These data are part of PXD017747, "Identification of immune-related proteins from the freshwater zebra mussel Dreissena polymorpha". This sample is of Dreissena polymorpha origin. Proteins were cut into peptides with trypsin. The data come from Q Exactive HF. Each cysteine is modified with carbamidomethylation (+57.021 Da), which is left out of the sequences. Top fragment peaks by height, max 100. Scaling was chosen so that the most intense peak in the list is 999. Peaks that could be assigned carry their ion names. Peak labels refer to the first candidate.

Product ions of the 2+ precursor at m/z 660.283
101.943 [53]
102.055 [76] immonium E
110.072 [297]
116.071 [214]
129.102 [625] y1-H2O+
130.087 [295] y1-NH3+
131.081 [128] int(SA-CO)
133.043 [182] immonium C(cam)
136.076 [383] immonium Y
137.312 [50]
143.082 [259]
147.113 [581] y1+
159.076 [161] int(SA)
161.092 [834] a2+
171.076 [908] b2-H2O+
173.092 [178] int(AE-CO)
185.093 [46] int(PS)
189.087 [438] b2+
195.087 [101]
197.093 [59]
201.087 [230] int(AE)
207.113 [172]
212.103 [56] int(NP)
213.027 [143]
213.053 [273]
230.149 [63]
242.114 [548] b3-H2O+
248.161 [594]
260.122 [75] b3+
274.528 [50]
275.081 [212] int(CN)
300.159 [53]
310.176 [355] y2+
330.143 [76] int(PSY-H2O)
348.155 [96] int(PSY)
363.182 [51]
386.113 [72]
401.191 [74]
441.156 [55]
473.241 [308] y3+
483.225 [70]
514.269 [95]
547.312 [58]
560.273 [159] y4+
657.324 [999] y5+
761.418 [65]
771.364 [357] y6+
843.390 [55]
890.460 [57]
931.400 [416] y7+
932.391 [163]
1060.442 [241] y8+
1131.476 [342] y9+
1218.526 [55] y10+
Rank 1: TSAECNPSYYK
Assignment confidence: 99%
Modifications: only the fixed ones
Molecular formula: C56H82N14O21S
Calculated mass: 1318.5500 Da
Organism: Dreissena polymorpha